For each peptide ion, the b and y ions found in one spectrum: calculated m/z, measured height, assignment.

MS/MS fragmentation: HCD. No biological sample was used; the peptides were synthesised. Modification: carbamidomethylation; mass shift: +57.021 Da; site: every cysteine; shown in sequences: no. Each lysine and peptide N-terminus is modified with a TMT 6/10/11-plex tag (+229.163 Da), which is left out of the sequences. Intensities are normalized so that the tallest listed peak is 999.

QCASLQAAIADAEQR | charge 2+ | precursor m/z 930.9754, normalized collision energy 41
175.1190	390	y1
303.1775	480	y2
358.2288	360	b1
503.2572	999	y4
518.2595	310	b2
589.2966	230	b3
618.2842	80	y5
676.3286	450	b4
689.3213	90	y6
789.4127	250	b5
802.4053	40	y7
873.4424	130	y8
917.4712	320	b6
944.4796	140	y9
988.5084	220	b7
1059.5454	210	b8
1072.5382	80	y10
1172.6295	100	b9
1185.6222	50	y11
1272.6543	110	y12
1343.6914	40	y13
1358.6936	40	b11
1503.7220	140	y14

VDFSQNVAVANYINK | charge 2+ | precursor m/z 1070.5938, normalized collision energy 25
329.2386	409	b1
376.2757	545	y1
444.2656	999	b2
490.3187	522	y2
591.3340	272	b3
603.4027	204	y3
678.3660	136	b4
766.4661	182	y4
806.4246	250	b5
880.5090	250	y5
920.4675	159	b6
951.5461	500	y6
1019.5359	386	b7
1050.6145	204	y7
1090.5730	272	b8
1121.6516	340	y8
1189.6415	204	b9
1260.6786	114	b10

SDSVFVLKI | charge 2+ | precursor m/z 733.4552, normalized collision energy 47
317.2022	430	b1
432.2292	999	b2
489.3598	390	y2
519.2612	919	b3
602.4438	210	y3
618.3297	889	b4
701.5123	90	y4
765.3980	829	b5
848.5807	60	y5
864.4664	300	b6
977.5505	70	b7

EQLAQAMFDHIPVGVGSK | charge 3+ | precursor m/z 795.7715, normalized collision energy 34
359.2128	13	b1
376.2757	38	y1
436.7738	63	y7++
463.3078	38	y2
487.2714	25	b2
493.3158	13	y8++
520.3292	139	y3
600.3555	51	b3
619.3976	51	y4
671.3926	63	b4
676.4191	177	y5
700.8452	619	b10++
757.3871	164	b11++
775.4875	51	y6
799.4511	89	b5
870.4882	126	b6
872.5403	999	y7
985.6243	38	y8
1001.5287	76	b7
1148.5972	51	b8
1263.6241	266	b9
1400.6830	25	b10

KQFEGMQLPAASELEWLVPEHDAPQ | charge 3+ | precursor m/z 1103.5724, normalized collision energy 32
147.0764	30	y1
244.1292	200	y2
315.1663	30	y3
431.7812	20	b3++
496.3025	60	b4++
524.8132	40	b5++
567.2521	100	y5
587.4281	30	b1
590.3334	130	b6++
654.3627	999	b7++
696.2947	10	y6
710.9048	999	b8++
715.4867	10	b2
759.4312	40	b9++
793.3475	619	y7
794.9497	210	b10++
830.4683	190	b11++
862.5551	20	b3
873.9843	80	b12++
892.4159	160	y8
938.5056	230	b13++
944.9574	10	y17++
991.5977	30	b4
995.0476	150	b14++
1005.5000	70	y9
1048.6191	20	b5
1059.5690	380	b15++
1152.6085	160	b16++
1179.6597	60	b6
1191.5793	70	y10
1209.1506	120	b17++
1258.6848	100	b18++
1307.7183	110	b7
1320.6219	30	y11
1420.8022	200	b8
1433.7059	20	y12
1533.2939	10	b23++
1649.7805	10	y14
1659.9293	10	b11
1888.9076	20	y17

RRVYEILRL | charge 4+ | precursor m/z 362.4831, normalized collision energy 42
132.1019	30	y1
181.4623	130	b2+++
193.6393	40	b1++
214.4851	30	b3+++
268.8396	50	b4+++
271.6898	80	b2++
288.2030	999	y2
311.8538	180	b5+++
321.2241	40	b3++
386.2713	60	b1
401.2871	679	y3
402.7557	90	b4++
453.2764	230	y7++
467.2770	250	b5++
514.3712	110	y4
523.8190	20	b6++
531.3269	30	y8++
580.3611	10	b7++
643.4138	30	y5
806.4771	20	y6